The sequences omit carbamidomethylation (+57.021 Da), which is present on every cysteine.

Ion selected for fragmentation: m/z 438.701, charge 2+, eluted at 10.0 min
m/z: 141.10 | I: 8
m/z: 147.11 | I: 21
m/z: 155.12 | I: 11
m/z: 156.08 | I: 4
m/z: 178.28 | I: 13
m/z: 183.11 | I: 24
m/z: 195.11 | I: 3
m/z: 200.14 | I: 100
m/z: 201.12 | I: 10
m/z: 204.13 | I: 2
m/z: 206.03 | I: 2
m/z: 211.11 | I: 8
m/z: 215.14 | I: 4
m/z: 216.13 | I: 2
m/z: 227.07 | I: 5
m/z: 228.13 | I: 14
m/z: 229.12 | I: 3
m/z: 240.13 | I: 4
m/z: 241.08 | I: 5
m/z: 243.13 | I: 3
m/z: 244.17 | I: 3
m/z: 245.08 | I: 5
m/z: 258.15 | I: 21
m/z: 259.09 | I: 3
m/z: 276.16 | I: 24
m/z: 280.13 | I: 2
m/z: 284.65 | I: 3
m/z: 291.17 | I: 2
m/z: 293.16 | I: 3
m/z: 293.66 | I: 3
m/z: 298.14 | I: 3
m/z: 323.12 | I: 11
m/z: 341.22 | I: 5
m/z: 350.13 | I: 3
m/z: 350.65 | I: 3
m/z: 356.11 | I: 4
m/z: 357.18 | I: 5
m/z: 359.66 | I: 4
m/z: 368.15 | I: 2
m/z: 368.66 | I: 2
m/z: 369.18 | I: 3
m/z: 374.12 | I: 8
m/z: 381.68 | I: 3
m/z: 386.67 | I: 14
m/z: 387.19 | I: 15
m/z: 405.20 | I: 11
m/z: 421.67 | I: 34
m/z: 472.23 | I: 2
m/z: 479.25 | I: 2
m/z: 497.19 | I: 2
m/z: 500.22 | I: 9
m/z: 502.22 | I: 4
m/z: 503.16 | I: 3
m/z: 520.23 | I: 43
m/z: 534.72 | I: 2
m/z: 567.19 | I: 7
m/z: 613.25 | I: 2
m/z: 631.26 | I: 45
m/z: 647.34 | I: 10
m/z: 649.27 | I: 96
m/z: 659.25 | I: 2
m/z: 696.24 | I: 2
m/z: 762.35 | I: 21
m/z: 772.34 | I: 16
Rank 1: NLEDEEK [99%]
Chemical formula: C35H57N9O17 | Theoretical neutral mass: 875.3872 Da | Bonds covered: 6 of 6 | Source protein: Outer kinetochore KNL1 complex subunit KNL1 (KNL1, Q8NG31) | Residues: 2061-2067 | Residues whose order the peaks leave open: none
Matched peaks: a(2) (200.14), y(5) (649.27), y(5)-H2O (631.26), y(4) (520.23), y(2) (276.16), y(6) (762.35), y(2)-H2O (258.15), y(1) (147.11), y(3)-H2O (387.19), b(2) (228.13), y(3) (405.20), int(EDE) (374.12), b(2)-NH3 (211.11), int(ED) (245.08), int(ED-H2O) (227.07), b(3) (357.18), int(EE-H2O) (241.08), int(EDE-H2O) (356.11), y(4)-H2O (502.22), int(LE-CO) (215.14), int(EE) (259.09), int(EDEE) (503.16), y(6)(2+) (381.68), int(LE) (243.13)

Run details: Species in the dataset: Homo sapiens and Mus musculus. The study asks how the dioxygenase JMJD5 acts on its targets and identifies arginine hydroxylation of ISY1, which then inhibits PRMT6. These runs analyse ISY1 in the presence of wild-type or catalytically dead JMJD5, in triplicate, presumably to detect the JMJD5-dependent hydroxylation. Sample details: genotype: JMJD5 catalytically dead mutant. Proteins were proteolysed with trypsin. Instrument: Orbitrap Fusion Lumos (fragmentation by HCD).